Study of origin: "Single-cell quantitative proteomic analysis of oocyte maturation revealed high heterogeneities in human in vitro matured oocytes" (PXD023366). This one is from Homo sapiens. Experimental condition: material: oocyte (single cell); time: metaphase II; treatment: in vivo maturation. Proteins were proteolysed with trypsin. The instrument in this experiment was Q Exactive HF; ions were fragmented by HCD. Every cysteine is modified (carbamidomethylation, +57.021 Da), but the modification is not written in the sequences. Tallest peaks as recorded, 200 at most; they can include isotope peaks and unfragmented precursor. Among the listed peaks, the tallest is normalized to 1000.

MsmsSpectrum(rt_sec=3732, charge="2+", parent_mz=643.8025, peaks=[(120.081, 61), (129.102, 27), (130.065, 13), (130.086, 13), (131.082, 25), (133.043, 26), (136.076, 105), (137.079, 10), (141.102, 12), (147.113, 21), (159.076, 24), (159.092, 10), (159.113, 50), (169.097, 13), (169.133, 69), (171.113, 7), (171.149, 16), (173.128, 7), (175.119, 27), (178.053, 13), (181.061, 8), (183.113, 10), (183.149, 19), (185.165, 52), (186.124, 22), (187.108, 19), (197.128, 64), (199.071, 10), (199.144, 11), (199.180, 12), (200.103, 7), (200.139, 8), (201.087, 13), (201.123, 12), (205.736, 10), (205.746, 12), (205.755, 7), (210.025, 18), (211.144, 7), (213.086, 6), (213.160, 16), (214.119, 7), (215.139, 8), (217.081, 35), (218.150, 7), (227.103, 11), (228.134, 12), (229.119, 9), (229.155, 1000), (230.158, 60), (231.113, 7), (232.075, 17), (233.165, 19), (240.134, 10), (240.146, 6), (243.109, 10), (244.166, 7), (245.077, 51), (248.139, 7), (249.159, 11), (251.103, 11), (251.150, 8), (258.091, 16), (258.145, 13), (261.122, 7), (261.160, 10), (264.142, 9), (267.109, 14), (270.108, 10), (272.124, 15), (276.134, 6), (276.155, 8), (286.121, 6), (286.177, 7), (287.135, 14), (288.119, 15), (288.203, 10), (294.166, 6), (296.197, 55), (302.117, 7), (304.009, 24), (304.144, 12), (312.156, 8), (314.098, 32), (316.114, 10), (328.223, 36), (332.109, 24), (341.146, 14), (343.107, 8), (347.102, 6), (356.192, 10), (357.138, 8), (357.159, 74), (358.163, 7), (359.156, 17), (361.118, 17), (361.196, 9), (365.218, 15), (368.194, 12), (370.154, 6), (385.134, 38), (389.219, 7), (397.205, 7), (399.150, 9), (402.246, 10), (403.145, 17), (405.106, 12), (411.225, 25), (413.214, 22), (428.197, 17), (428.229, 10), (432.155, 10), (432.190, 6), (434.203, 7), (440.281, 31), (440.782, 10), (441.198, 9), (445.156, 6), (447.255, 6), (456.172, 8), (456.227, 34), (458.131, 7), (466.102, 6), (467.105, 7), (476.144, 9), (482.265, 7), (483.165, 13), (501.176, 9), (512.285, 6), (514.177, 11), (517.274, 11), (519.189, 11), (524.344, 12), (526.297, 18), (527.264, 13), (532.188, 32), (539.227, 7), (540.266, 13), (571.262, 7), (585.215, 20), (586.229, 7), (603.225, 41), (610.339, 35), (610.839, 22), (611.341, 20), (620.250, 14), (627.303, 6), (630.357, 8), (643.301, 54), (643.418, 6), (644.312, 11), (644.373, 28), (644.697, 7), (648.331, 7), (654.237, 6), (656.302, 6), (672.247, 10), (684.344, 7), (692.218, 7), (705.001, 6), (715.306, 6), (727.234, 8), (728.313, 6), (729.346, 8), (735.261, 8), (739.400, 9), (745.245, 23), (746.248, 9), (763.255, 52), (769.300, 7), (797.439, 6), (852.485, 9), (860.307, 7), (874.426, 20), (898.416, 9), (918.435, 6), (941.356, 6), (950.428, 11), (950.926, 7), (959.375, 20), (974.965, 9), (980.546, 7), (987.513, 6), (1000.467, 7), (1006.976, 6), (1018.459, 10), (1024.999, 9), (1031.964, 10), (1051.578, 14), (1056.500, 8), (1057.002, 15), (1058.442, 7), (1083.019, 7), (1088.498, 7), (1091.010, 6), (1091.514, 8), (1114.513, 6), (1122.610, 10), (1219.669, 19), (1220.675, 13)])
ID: DESAEACPVVPL (0.99)
Formula: C54H87N13O21S; Precursor mass error: +3.4 ppm; Matched intensity: 52%; Bond coverage: 9 of 11; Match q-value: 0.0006; Protein's organism: Homo sapiens; Measured neutral mass: 1285.590 Da; Cleavage: one end was not made by the enzyme; Residues whose order the peaks leave open: D1-E2, P11-L12
Fragment matches: internal-SA-CO = 131.082, imm. C(cam) = 133.043, internal-SA = 159.076, internal-PV-CO = 169.133, internal-VV-CO = 171.149, internal-PV = 197.128, internal-VV = 199.144, internal-AE = 201.087, y2-H2O = 211.144, a2 = 217.081, y2 = 229.155, y2 iso1 = 230.158, internal-AC = 232.075, b2 = 245.077, internal-CP = 258.091, internal-ESA-H2O = 270.108, internal-AEA = 272.124, internal-ESA = 288.119, internal-PVV = 296.197, b3-H2O = 314.098, y3 = 328.223, b3 = 332.109, internal-EAC-H2O = 343.107, internal-CPV = 357.159, internal-CPV iso1 = 358.163, internal-SAEA = 359.156, internal-EAC = 361.118, b4-H2O = 385.134, b4 = 403.145, internal-ACPV = 428.197, internal-AEAC = 432.155, internal-CPVV = 456.227, b5-H2O = 514.177, y5 = 524.344, b5 = 532.188, b6-H2O = 585.215, b6 = 603.225, a7 = 735.261, b7-H2O = 745.245, b7-H2O iso1 = 746.248, b7 = 763.255, b8 = 860.307, b9 = 959.375, b10 = 1058.442